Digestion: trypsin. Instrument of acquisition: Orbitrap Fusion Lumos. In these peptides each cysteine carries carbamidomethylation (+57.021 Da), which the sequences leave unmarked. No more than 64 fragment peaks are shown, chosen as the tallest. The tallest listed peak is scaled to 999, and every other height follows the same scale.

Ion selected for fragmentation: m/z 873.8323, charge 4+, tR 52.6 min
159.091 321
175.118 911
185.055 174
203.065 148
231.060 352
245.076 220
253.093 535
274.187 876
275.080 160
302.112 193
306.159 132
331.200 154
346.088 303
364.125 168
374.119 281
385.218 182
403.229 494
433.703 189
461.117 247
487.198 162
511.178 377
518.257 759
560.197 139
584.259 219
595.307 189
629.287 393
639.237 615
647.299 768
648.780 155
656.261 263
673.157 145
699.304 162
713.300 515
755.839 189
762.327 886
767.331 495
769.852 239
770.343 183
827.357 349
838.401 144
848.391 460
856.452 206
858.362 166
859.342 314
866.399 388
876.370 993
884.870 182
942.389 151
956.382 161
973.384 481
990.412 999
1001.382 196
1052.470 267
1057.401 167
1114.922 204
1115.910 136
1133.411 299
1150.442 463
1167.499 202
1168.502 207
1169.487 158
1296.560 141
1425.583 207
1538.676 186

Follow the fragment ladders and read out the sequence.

In neutral form, the 4+ precursor at m/z 873.8323 has a mass of 3491.300 Da.

y ions, from the C-terminus, starting at water plus a proton (19.018):
y1 175.118: +156.100 = R
y2 274.187: +99.069 = V
y3 403.229: +129.042 = E
y4 518.257: +115.028 = D
y5 647.299: +129.042 = E
y6 762.327: +115.028 = D
y7 876.370: +114.043 = N
y8 990.412: +114.042 = N
y9 1150.442: +160.030 = C(+57.02)
Remainder from the last y ion to MH+: 2341.87 = a gap, left open

The b ladder begins at 1.007 (a proton) and is read from the N-terminus:
b2 253.093: +252.086 = a gap, perhaps D + H
b4 511.178: +258.085 = a mass that would fit E + E
b5 639.237: +128.059 = Q
b6 767.331: +128.094 = K
b7 866.399: +99.068 = V
b8 1052.470: +186.071 = W
b9 1167.499: +115.029 = D
b10 1296.560: +129.061 = E
b11 1425.583: +129.023 = E
b12 1538.676: +113.093 = L/I

The complement of y 1150.442 lies 804.20 from b 1538.676: a gap, left open

That gives [252.086 Da][258.085 Da]QKVWDEEL[804.20 Da]CNNDEDEVR; these steps do not settle the rest. Leu and Ile weigh the same, so both are written L.

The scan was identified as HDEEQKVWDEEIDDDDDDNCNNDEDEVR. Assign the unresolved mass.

The gap of 252.086 is HD, calculated 252.086.
The gap of 258.085 is EE, calculated 258.085.
The gap of 804.20 is DDDDDDN, calculated 804.205.
Calculated mass 3491.309 Da; observed 3491.300 Da.

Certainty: 99%
Peaks accounted for: 175.118 [y1], 274.187 [y2], 403.229 [y3], 518.257 [y4], 647.299 [y5], 762.327 [y6], 876.370 [y7], 990.412 [y8], 1150.442 [y9], 253.093 [b2], 511.178 [b4], 639.237 [b5], 767.331 [b6], 866.399 [b7], 433.703 [b7 2+], 1052.470 [b8], 1167.499 [b9], 584.259 [b9 2+], 1296.560 [b10], 648.780 [b10 2+], 1425.583 [b11], 713.300 [b11 2+], 1538.676 [b12], 827.357 [b13 2+], 884.870 [b14 2+], 942.389 [b15 2+], 1057.401 [b17 2+], 1114.922 [b18 2+], 385.218 [y3-H2O], 629.287 [y5-H2O], 858.362 [y7-H2O], 859.342 [y7-NH3], 973.384 [y8-NH3], 487.198 [y8-NH3 2+], 1133.411 [y9-NH3], 364.125 [b3-H2O], 848.391 [b7-H2O], 838.401 [a7], 203.065 [internal DD-CO], 231.060 [internal DD], 245.076 [internal DE], 275.080 [internal NC], 302.112 [internal WD], 346.088 [internal DDD], 374.119 [internal DEE], 461.117 [internal DDDD], 560.197 [internal WDEE], 159.091 [imm(W)], 1168.502 [b9 isotope]